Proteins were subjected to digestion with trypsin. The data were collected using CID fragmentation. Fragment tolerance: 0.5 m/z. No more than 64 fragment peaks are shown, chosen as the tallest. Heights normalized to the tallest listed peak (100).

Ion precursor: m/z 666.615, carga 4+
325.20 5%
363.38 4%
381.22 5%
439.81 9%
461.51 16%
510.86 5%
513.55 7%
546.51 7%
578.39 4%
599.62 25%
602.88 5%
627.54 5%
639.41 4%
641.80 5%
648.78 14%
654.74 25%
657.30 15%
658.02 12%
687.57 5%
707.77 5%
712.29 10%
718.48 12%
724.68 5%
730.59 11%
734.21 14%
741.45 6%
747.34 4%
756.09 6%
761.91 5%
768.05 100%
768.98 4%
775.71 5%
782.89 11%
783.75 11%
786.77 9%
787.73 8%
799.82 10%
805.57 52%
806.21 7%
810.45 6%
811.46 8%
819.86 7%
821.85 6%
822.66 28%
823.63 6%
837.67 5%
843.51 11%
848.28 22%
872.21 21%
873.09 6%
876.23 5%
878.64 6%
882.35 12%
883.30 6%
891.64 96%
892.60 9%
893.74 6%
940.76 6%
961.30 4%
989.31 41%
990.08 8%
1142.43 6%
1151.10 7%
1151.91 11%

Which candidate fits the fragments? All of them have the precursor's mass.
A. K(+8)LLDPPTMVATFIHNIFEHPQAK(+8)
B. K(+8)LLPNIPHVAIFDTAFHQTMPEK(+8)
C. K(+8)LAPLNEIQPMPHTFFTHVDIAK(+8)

B, that is, K(+8)LLPNIPHVAIFDTAFHQTMPEK(+8).

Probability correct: 99%
Marked peaks: y20+++ (768.05) | y21+++ (805.57) | y17++ (989.31) | y14++ (822.66) | y10++ (599.62) | y15++ (872.21) | b8++ (461.51) | y11++ (657.30) | b13++ (734.21) | y12++ (730.59) | y22+++ (843.51) | y7++ (439.81) | y13++ (786.77) | y20++ (1151.10) | y16++ (940.76) | y6+ (741.45) | b11++ (602.88) | b6+ (687.57) | y3+ (381.22) | b9++ (510.86) | b3+ (363.38)